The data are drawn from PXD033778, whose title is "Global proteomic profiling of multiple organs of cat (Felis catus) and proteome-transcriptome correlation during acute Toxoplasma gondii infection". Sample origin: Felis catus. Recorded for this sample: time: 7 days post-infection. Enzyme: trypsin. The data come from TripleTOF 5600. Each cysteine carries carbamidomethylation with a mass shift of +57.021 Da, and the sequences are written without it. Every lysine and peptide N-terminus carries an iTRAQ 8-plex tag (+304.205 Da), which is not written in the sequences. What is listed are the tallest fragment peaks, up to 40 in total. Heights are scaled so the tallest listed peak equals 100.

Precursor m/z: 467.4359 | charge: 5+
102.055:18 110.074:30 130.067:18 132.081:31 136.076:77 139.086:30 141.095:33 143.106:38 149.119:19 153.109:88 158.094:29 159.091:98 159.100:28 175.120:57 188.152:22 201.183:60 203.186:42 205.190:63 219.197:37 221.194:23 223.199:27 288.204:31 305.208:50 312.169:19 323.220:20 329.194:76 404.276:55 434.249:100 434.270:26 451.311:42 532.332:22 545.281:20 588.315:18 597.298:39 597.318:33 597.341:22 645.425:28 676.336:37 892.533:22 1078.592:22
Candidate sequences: {"EYWMDPEGEMKPGR": "90%"}
Molecular formula: C89[13C]14H157N25[15N]2O30S2
Calculated monoisotopic mass: 2332.1441 Da
Mass error: -0.4 ppm
Intensity explained: 35%
Bonds covered: 6 of 13
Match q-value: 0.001
Protein: Activated RNA polymerase II transcriptional coactivator p15 (FBXO28, A0ABI7YI93)
Taxon: Felis catus
Measured neutral mass: 2332.143 Da
Stretches of unproven order: W3-E7, G8-E9, M10-K11, P12-G13
Ions assigned: b1 434.249; imm(W) 159.091; imm(Y) 136.076; y3 329.194; y1 175.120; b2 597.318; y1-NH3 158.094; y7 1078.592; y5 892.533; y3-NH3 312.169; imm(E) 102.055